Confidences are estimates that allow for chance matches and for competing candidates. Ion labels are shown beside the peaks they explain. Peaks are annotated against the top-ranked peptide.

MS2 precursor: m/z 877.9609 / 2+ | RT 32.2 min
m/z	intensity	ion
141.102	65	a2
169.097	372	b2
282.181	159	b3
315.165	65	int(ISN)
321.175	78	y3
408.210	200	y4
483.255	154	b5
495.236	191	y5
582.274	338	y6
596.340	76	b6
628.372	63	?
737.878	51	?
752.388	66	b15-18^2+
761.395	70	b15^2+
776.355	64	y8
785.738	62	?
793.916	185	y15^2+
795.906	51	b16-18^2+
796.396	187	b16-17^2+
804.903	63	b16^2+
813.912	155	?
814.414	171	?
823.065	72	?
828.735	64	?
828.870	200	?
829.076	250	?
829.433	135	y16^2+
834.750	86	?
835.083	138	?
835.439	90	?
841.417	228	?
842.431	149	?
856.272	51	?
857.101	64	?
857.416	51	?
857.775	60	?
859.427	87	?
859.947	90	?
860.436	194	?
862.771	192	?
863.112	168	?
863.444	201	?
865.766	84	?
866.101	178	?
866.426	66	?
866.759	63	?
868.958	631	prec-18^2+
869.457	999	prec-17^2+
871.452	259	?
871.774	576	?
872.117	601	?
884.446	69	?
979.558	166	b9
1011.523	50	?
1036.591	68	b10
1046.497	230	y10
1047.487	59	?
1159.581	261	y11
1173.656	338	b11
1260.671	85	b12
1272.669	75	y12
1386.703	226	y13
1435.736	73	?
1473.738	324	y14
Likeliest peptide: PAISNILNRGHSSSSSK
How sure: 0.99
Theoretical neutral mass: 1753.9071 Da; Precursor mass error: +0.1 ppm; Matched intensity: 54%; Protein: Zinc finger protein 280C (ZNF280C, Q8ND82); Organism: Homo sapiens; Measured neutral mass: 1753.907 Da

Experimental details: Source organism: Homo sapiens. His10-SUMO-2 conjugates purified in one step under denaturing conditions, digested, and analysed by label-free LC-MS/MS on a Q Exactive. Proteins were cut into peptides with trypsin. Ions fragmented via HCD.